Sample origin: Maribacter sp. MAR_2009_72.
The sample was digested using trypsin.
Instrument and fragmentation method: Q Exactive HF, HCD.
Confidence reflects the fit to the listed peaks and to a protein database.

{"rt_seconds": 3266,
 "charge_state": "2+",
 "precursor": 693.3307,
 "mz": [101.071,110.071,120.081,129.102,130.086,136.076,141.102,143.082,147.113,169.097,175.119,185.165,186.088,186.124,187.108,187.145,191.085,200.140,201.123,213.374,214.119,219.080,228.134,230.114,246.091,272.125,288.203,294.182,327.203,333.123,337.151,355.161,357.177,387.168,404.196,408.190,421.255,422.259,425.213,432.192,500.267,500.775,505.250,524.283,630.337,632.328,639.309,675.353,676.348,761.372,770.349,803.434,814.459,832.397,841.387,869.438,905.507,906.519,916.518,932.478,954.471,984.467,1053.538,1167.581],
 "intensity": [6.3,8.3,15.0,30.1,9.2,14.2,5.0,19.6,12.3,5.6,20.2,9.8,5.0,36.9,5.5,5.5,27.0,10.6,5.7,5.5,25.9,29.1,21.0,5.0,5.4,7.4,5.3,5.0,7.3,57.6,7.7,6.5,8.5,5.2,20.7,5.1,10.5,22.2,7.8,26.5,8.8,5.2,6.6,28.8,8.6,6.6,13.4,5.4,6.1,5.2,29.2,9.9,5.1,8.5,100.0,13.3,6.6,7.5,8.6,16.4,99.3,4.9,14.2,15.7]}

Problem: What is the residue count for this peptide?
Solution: Length: 12 residues.

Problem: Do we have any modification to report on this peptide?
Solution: None.

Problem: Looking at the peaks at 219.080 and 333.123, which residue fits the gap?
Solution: gap=114.043; residue=asparagine (N); residue mass=114.043

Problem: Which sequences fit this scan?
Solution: SMNVIAMDVYSR
Certainty: near certain

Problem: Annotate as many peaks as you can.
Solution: y7 (841.39), y8 (954.47), b3 (333.12), internal NV-CO (186.12), y6 (770.35), b2 (219.08), y4 (524.28), a2 (191.09), b4 (432.19), internal NV (214.12), a4 (404.20), y1 (175.12), y10 (1167.58), Y immonium (136.08), y9 (1053.54), y5 (639.31), y3 (425.21), internal NVI (327.20), internal MN (246.09), y3-NH3 (408.19)

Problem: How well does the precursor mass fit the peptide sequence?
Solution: The calculated m/z comes out at 693.3312, for an error of -0.8 ppm.

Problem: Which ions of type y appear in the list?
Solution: y1, y3, y4, y5, y6, y7, y8, y9 and y10.